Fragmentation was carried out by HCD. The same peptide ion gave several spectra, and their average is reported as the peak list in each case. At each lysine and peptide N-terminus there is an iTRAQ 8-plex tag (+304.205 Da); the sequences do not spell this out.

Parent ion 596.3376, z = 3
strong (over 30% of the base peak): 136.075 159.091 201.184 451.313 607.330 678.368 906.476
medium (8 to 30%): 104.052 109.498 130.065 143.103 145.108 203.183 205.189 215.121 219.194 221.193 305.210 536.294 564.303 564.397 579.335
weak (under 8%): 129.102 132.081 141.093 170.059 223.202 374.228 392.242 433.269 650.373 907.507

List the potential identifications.
SSGAAIDMWIK
Conf.: near certain, 99%
Other contenders: nothing close

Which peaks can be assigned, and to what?
159.091 immonium W, 451.313 y(1), 678.368 b(5), 607.330 b(4), 906.476 b(7), 536.294 b(3), 564.397 y(2), 104.052 immonium M, 579.335 a(4), 305.210 cleaved tag, 392.242 b(1), 650.373 a(5)